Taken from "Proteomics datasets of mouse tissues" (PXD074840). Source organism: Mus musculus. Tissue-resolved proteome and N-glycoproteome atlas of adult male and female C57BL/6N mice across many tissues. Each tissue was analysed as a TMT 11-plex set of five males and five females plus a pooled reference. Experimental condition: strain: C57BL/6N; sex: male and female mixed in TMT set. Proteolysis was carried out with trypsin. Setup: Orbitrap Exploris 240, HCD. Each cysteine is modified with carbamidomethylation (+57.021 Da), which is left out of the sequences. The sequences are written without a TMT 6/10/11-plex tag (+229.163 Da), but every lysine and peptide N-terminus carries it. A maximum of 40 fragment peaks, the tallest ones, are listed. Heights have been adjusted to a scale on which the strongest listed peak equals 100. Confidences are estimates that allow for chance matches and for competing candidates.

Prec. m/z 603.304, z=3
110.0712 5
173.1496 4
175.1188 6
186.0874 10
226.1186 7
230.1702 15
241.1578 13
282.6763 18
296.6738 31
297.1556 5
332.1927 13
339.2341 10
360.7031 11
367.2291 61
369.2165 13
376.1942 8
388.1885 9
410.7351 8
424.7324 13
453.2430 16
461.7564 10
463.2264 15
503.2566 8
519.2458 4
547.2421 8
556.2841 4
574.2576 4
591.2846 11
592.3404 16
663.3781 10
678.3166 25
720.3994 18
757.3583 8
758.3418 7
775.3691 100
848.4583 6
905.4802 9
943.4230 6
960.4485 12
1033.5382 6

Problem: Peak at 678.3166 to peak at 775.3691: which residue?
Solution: The two peaks differ by 97.0525; this matches proline (P), residue mass 97.0528.

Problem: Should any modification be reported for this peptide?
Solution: None to report.

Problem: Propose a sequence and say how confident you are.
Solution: HPQAGQGQPSQSGSGR
Probability correct: 0.99

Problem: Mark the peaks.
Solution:
  175.1188 y1
  376.1942 y4
  463.2264 y5
  591.2846 y6
  678.3166 y7
  775.3691 y8
  388.1885 y8++
  960.4485 y10
  367.2291 b1
  592.3404 b3
  296.6738 b3++
  663.3781 b4
  332.1927 b4++
  720.3994 b5
  360.7031 b5++
  848.4583 b6
  424.7324 b6++
  905.4802 b7
  453.2430 b7++
  1033.5382 b8
  574.2576 y6-NH3
  757.3583 y8-H2O
  758.3418 y8-NH3
  943.4230 y10-NH3
  339.2341 a1
  186.0874 internal GQ
  226.1186 internal PQ
  297.1556 internal PQA
  110.0712 Imm-H
  230.1702 tag ion